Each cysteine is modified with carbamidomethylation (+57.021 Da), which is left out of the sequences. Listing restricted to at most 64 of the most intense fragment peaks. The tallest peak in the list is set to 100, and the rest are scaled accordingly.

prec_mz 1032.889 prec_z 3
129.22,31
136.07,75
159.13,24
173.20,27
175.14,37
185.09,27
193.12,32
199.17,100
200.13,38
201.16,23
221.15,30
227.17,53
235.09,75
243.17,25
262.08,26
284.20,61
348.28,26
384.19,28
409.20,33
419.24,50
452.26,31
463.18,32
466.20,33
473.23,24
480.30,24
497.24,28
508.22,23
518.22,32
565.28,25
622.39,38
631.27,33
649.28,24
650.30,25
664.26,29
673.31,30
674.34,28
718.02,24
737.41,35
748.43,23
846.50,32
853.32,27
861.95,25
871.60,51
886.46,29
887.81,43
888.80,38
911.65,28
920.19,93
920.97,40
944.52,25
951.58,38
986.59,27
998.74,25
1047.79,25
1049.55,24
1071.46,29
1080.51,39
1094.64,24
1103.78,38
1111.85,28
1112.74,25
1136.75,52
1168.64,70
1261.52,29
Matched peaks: 175.14 = y1 +R | 409.20 = y3 +SM(ox) | 480.30 = y4 +A | 650.30 = y6 +GI | 737.41 = y7 +S | 1049.55 = y10 +VNV | 871.60 = y18++ | 920.19 = y19++ +P | 1047.79 = y22++ +AAL | 1111.85 = y23++ +Q | 1261.52 = y26++ +SVI | 227.17 = b2 +LL | 284.20 = b3 +G | 986.59 = b9-NH3 | 199.17 = a2 | 136.07 = immonium Y
Peptide candidates:
  LLGYESVIQAALPHISAGGGIVNVSGIASM(ox)R	0.90
Modifications: oxidation on M30 | Formula: C136H226N38O42S | Monoisotopic mass: 3095.6438 Da | Share of listed intensity explained: 32% | Cleavages seen: 13 of 30 | From protein: Short-chain dehydrogenase/reductase SDR (MSMEI_4026, I7GCW9) | Location: 114-144 | Taxon: Mycolicibacterium smegmatis | Neutral mass: 3095.645 Da

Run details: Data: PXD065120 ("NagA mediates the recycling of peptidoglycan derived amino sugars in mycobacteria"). The sample is from Mycolicibacterium smegmatis. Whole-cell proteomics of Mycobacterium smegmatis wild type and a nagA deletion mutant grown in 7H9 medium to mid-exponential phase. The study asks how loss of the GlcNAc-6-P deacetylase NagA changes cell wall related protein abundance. Digestion of the proteins employed trypsin. The instrument was Orbitrap Fusion. Fragment tolerance: 0.5 m/z.